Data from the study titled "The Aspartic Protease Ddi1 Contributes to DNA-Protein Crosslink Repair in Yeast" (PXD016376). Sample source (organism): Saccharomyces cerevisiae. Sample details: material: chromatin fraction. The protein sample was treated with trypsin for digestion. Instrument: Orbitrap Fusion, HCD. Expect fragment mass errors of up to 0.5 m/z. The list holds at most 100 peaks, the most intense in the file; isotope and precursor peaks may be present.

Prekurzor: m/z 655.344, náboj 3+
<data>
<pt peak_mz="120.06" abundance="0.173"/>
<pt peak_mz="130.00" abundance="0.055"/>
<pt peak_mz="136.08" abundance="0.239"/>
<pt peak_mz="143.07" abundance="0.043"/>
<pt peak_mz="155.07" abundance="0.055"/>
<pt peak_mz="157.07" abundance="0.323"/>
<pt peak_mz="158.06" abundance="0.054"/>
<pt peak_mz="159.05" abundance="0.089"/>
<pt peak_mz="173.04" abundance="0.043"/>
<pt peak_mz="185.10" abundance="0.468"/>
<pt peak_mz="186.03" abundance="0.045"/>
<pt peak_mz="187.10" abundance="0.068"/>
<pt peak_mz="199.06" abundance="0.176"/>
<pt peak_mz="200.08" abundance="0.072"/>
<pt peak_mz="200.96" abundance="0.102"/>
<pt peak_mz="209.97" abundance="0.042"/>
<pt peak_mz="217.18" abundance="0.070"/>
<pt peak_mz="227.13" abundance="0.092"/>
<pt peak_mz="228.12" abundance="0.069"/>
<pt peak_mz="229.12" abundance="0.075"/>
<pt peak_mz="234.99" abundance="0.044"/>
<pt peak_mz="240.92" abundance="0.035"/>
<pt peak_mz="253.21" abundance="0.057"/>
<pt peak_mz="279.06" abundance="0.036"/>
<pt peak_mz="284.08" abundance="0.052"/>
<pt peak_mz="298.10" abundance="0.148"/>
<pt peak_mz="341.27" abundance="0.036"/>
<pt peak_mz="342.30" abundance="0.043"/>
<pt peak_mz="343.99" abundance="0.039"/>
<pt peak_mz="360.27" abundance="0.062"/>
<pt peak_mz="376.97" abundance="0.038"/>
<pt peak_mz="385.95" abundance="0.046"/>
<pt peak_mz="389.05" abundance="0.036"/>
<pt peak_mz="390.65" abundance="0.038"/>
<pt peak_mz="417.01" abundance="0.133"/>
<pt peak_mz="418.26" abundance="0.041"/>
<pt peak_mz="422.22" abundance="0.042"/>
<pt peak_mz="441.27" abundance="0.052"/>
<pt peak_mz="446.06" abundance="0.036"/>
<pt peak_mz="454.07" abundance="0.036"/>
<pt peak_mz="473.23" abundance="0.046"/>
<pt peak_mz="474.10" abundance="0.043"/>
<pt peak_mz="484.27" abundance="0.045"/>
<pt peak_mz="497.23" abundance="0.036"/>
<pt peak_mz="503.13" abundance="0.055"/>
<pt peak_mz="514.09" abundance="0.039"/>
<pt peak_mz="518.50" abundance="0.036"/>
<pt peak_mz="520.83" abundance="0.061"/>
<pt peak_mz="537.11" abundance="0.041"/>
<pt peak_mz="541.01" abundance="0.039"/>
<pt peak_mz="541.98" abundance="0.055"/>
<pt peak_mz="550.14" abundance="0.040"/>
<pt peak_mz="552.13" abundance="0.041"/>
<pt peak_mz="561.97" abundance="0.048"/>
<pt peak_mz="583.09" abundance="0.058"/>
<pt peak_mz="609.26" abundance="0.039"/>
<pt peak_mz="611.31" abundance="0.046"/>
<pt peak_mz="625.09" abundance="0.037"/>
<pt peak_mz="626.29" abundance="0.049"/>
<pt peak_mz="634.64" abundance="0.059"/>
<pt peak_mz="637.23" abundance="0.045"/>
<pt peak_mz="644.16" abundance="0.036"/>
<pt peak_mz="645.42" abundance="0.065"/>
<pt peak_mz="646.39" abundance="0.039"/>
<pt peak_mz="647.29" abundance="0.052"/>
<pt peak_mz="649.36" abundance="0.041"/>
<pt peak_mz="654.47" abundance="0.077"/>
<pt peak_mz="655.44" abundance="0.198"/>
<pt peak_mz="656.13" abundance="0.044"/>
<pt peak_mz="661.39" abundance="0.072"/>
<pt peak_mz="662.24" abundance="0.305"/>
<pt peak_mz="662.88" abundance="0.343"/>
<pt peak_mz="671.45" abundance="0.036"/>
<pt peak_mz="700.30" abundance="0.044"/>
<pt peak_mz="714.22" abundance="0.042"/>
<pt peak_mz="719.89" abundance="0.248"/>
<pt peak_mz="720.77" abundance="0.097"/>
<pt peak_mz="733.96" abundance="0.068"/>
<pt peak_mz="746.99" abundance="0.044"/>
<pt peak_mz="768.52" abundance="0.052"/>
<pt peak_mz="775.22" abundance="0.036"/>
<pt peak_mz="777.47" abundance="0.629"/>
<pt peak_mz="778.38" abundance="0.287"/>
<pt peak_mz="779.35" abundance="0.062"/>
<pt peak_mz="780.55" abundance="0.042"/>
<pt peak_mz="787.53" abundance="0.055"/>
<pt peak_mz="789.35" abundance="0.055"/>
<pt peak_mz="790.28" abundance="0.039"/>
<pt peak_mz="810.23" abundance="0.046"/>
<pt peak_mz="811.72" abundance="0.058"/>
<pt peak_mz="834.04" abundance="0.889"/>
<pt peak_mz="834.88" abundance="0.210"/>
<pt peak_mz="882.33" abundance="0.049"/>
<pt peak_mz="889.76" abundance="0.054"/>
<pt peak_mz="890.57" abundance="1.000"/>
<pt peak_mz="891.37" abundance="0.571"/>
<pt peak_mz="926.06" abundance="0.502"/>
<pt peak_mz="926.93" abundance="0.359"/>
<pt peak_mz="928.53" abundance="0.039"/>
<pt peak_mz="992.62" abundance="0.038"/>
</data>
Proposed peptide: LALIDDFR[Label:13C(6)15N(4)]EAYYWLR[Label:13C(6)15N(4)]
Probability correct: 99%
Modified residues: a heavy SILAC label on R8 and a heavy SILAC label on R15
Elemental formula: C81[13C]12H134N14[15N]8O24
Calculated mass: 1963.0107 Da
Matched intensity: 45%
Backbone bonds with an ion: 6 of 14
Annotation: 890.57 (y13^2 or b14^2) | 834.04 (y12^2 or b13^2) | 777.47 (y11^2) | 926.06 (y14^2) | 185.10 (y1 or b2) | 157.07 (a2) | 662.24 (y9^2) | 719.89 (y10^2) | 136.08 (imm. Y) | 120.06 (imm. F) | 298.10 (y2 or b3) | 159.05 (imm. W) | 647.29 (y4) | 484.27 (y3)